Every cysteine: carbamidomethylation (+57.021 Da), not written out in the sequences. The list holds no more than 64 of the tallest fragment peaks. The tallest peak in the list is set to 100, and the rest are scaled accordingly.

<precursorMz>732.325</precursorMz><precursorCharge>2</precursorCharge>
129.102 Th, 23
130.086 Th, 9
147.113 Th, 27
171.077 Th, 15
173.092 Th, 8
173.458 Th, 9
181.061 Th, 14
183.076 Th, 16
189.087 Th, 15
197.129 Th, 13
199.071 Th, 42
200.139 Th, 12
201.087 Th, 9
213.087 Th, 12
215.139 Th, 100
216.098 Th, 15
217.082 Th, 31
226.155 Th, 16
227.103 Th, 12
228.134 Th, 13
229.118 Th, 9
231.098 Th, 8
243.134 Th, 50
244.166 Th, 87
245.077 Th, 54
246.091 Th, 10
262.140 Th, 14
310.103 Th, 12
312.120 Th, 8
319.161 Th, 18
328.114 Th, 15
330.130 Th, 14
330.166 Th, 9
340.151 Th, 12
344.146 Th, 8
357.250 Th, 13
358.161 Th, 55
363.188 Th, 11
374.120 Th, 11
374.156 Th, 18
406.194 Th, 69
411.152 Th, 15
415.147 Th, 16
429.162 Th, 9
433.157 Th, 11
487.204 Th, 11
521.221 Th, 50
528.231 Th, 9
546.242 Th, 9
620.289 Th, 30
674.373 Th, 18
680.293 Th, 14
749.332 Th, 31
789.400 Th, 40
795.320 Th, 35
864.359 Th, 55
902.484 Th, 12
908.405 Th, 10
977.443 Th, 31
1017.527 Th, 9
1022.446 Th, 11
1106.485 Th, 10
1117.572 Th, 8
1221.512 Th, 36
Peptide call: LEDELDEVDSGDK, very strong, 99%
Molecular formula: C59H94N14O29 | Calculated mass: 1462.6311 Da | Cleavages seen: 11 of 12 | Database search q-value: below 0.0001 | From protein: DNA topoisomerase 1 (topA, D5RCN1) | Protein positions: 530-542 | Neutral mass: 1462.635 Da | Order not shown by the fragments: L1-E2
Labelled peaks:
129.102	y1-H2O
130.086	y1-NH3
147.113	y1
215.139	a2
229.118	LD internal
243.134	b2
245.077	ED internal
262.140	y2
319.161	y3
330.166	a3
340.151	b3-H2O
344.146	DEV internal
358.161	b3
374.120	EDE internal
406.194	y4
487.204	b4
521.221	y5
620.289	y6
749.332	y7
864.359	y8
977.443	y9
1106.485	y10
1221.512	y11
Probable co-eluting peptide: ESETNIDTSELPK [z=2] - b2 217.082, y2 244.166, y3 357.250, y6 674.373, y7 789.400, y8 902.484, y10 1117.572

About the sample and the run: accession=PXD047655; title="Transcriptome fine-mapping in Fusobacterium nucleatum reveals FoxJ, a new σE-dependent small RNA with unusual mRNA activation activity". The sample was sourced from Fusobacterium nucleatum subsp. nucleatum ATCC 23726. The sample: strain: ATCC 23726; material: cells; genome: NZ_CP028109.1. Protease: trypsin. Instrument used: Orbitrap Fusion. Fragmentation used: HCD.